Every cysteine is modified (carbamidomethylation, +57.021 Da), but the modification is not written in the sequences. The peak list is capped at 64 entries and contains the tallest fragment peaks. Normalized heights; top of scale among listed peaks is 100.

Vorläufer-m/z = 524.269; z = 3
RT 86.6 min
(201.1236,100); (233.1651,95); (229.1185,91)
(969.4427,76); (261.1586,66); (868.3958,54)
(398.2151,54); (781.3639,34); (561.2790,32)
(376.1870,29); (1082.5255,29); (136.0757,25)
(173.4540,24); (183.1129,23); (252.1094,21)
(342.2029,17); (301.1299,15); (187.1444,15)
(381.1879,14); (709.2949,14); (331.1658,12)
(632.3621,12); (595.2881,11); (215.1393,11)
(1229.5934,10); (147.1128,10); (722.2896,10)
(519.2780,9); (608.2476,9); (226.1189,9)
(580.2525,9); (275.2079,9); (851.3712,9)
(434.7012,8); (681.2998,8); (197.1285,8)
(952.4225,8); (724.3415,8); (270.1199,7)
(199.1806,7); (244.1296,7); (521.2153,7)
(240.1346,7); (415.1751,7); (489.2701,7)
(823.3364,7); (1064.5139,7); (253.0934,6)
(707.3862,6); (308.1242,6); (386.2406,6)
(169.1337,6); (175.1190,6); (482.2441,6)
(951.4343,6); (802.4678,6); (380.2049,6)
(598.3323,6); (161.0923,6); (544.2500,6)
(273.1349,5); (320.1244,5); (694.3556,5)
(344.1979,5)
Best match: IDIFLTSGYYHNK
ID confidence: secure
PTMs: none | Elemental formula: C74H107N17O21 | Monoisotopic mass: 1569.7827 Da | Bond coverage: 11 of 12 | Protein: TonB-dependent receptor plug domain protein (HMPREF0397_0113, D5RA78) | Observed mass: 1569.785 Da | Order taken from the database: I1-D2
Assignments: 201.1236 [a2], 229.1185 [b2], 969.4427 [y8], 261.1586 [y2], 868.3958 [y7], 398.2151 [y3], 781.3639 [y6], 561.2790 [y4], 376.1870 [internal DIF], 1082.5255 [y9], 136.0757 [imm(Y)], 252.1094 [internal HN], 342.2029 [b3], 301.1299 [internal YH], 187.1444 [internal LT-CO], 381.1879 [y3-NH3], 215.1393 [internal LT], 1229.5934 [y10], 147.1128 [y1], 851.3712 [y7-NH3], 434.7012 [y7 2+], 197.1285 [internal LT-H2O], 952.4225 [y8-NH3], 724.3415 [y5], 244.1296 [y2-NH3], 521.2153 [internal GYYH], 415.1751 [internal YHN], 489.2701 [b4], 1064.5139 [y9-H2O], 308.1242 [internal SGY], 951.4343 [y8-H2O], 380.2049 [y3-H2O], 544.2500 [y4-NH3], 273.1349 [internal YH-CO]
Likely co-fragmented peptide: KFGFDVEILDEKK, charge 3, m/z 523.28; its peaks: 275.2079 [y2], 519.2780 [y4], 595.2881 [b5], 632.3621 [y5], 694.3556 [b6]

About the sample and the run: Material from Fusobacterium nucleatum subsp. nucleatum ATCC 23726 was analysed. Recorded for this sample: strain: ATCC 23726; material: cells; genome: NZ_CP028109.1. enzyme=trypsin. Instrument: Orbitrap Fusion (fragmentation by HCD).